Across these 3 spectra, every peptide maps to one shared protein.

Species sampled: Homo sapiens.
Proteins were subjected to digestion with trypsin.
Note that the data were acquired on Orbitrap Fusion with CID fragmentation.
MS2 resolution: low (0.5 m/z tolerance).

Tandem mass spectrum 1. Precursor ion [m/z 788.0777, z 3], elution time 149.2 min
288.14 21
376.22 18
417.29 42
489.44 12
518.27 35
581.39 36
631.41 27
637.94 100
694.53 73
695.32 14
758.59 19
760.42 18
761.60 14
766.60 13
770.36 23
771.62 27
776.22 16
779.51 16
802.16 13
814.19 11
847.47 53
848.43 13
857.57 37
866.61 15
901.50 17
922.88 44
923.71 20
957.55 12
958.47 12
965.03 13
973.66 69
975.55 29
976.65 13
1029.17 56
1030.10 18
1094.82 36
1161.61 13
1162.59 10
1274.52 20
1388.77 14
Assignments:
m/z 288.14: y2
m/z 417.29: y3
m/z 518.27: y4
m/z 631.41: y5
m/z 760.42: y6
m/z 847.47: y7
m/z 975.55: y8
m/z 901.50: b5
m/z 1161.61: b7
m/z 581.39: b7^2+
m/z 1274.52: b8
m/z 637.94: b8^2+
m/z 694.53: b9^2+
m/z 758.59: b10^2+
m/z 802.16: b11^2+
m/z 866.61: b12^2+
m/z 922.88: b13^2+
m/z 973.66: b14^2+
m/z 1094.82: b16^2+
m/z 957.55: y8-18
m/z 958.47: y8-17
m/z 857.57: b12-18^2+
m/z 1029.17: b15-18^2+
m/z 848.43: y7 M+1
m/z 976.65: y8 M+1
m/z 1162.59: b7 M+1
Call: (tmt)-DLQWEMELLQSELTELR [0.99]

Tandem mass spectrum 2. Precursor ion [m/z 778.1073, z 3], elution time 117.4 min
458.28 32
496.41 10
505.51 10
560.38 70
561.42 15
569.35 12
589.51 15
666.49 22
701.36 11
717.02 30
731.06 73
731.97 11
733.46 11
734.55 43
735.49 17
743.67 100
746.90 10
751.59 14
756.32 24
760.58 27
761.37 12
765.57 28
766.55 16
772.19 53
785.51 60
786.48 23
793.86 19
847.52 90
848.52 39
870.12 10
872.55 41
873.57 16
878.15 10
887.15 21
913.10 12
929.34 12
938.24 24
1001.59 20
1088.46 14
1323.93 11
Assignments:
m/z 560.38: y3
m/z 785.51: y5
m/z 872.55: y6
m/z 505.51: y7^2+
m/z 589.51: y9^2+
m/z 666.49: y11^2+
m/z 743.67: y13^2+
m/z 938.24: y16^2+
m/z 458.28: b2
m/z 847.52: b5
m/z 1001.59: b7
m/z 731.06: b12^2+
m/z 887.15: b15^2+
m/z 569.35: b9-18^2+
m/z 765.57: b13-18^2+
m/z 878.15: b15-18^2+
m/z 734.55: b4 or y13-18^2+
m/z 772.19: parent-18^3+
m/z 561.42: y3 M+1
m/z 786.48: y5 M+1
m/z 848.52: b5 M+1
m/z 873.57: y6 M+1
Call: (tmt)-IDYLLPGPGPAHSPQPSK(tmt) [0.99]

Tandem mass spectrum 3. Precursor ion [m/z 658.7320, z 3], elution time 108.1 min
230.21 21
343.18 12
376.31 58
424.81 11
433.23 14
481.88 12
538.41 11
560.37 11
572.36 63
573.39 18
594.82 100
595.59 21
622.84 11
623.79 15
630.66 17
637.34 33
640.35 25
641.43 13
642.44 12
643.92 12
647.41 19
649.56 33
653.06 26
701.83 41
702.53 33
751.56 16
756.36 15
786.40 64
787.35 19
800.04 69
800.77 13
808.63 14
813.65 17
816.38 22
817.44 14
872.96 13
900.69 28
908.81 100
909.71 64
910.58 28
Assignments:
m/z 376.31: y1
m/z 424.81: y3^2+
m/z 481.88: y4^2+
m/z 538.41: y5^2+
m/z 594.82: y6^2+
m/z 701.83: y8^2+
m/z 816.38: y10^2+
m/z 343.18: b1
m/z 572.36: b3
m/z 786.40: b5
m/z 800.04: b10^2+
m/z 573.39: b3 M+1
m/z 787.35: b5 M+1
Call: (tmt)-INDVDLINK(tmt)DK(tmt) [0.99]

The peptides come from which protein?
Disks large homolog 5 (DLG5, Q8TDM6).